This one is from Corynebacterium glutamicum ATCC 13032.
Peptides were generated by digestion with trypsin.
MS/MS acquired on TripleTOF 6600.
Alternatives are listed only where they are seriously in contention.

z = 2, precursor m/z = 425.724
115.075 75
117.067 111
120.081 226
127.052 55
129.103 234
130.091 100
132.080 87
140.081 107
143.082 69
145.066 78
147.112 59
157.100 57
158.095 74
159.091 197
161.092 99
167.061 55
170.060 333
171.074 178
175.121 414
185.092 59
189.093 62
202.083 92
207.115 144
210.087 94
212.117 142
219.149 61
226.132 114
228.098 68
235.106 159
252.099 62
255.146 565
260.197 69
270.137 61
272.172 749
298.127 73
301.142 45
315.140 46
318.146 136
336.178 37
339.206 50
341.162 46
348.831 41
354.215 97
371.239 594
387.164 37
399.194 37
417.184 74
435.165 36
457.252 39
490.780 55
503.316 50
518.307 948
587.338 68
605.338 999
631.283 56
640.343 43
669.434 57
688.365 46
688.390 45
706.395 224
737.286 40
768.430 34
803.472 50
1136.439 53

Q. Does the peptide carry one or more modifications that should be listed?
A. Modifications to report: none.

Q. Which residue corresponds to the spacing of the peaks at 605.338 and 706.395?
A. The interval measures 101.057 and matches threonine (T), residue mass 101.048.

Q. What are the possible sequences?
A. GSTSFVPR
Confidence: near certain
Next best: none close

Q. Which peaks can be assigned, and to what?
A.
175.121 → y1
272.172 → y2
371.239 → y3
518.307 → y4
605.338 → y5
706.395 → y6
158.095 → y1-NH3
255.146 → y2-NH3
354.215 → y3-NH3
587.338 → y5-H2O
688.390 → y6-H2O
127.052 → b2-H2O
228.098 → b3-H2O
117.067 → a2
207.115 → internal SF-CO
235.106 → internal SF
120.081 → immonium F